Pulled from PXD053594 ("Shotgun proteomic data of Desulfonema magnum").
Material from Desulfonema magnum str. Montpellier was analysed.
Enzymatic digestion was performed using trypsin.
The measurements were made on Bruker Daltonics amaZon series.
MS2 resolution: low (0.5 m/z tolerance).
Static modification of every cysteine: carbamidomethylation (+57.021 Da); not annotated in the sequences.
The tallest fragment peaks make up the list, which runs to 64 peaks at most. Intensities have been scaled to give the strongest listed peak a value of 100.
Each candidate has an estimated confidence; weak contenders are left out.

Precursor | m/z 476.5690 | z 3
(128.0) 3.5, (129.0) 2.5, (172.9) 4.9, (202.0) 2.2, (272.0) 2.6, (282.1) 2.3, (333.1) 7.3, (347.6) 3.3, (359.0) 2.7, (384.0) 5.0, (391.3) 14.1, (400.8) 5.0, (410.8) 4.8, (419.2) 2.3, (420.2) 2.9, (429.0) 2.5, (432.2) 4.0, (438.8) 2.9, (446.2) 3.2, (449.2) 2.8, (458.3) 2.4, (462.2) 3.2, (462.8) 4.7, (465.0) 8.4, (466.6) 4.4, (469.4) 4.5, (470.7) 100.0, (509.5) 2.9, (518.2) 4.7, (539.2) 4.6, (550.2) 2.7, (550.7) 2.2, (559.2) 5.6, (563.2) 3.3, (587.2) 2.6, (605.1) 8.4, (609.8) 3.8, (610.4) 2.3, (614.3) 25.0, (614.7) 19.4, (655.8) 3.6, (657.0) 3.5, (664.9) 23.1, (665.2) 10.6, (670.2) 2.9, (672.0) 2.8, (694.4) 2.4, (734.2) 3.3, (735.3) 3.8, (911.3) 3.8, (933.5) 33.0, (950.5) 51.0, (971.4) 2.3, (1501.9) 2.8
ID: VTEKFEMTEADK
How sure: 99%
Explained intensity: 42%
Backbone bonds with an ion: 7 of 11
Source protein: sulfate adenylyltransferase (sat, A0A975BU56)
Location: 119-130
Precursor neutral mass: 1426.685 Da
Residues the ladder does not order: E3-K4, F5-E6, A10-K12
Labelled peaks:
* 470.7 = precursor-H2O+++
* 614.3 = y10++
* 664.9 = y11++
* 605.1 = b5+ or y10-H2O++
* 333.1 = y3+
* 655.8 = y11-H2O++
* 563.2 = y5+
* 347.6 = y6++
* 734.2 = b6+
* 462.2 = y4+
* 694.4 = y6+
* 458.3 = b4+
* 282.1 = y5++